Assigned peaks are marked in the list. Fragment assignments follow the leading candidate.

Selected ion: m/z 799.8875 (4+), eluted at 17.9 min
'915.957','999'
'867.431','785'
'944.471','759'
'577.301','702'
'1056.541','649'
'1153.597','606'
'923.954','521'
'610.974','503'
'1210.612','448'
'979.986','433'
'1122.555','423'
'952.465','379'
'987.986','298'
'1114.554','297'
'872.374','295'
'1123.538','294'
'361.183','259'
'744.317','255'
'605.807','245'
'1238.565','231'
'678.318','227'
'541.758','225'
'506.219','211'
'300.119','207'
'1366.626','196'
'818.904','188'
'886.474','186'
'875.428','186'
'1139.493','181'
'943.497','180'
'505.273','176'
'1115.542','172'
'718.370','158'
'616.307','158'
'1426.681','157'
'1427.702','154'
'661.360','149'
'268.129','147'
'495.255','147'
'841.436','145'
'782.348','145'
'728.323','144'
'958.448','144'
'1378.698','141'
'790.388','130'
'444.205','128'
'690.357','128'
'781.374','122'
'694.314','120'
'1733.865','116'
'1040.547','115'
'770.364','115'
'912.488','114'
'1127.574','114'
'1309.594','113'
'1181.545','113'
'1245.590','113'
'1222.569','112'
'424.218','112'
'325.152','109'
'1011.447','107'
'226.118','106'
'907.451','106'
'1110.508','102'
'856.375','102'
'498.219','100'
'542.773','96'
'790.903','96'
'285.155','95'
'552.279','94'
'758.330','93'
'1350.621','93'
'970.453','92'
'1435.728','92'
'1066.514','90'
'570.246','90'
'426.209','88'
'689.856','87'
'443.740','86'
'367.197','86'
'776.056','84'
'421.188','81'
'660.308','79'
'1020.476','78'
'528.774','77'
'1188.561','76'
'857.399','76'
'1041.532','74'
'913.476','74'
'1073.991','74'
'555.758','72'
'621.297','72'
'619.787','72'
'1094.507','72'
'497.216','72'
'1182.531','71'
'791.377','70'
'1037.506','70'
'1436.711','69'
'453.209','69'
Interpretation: no reliable match
Neutral mass: 3195.521 Da

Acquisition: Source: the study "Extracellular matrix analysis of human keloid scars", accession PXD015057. The sample comes from Homo sapiens. The sample: material: dermis (de-epithelialized skin); extract: 4 M guanidine hydrochloride (integral ECM fraction). Proteins were subjected to digestion with trypsin. Which instrument? Q Exactive.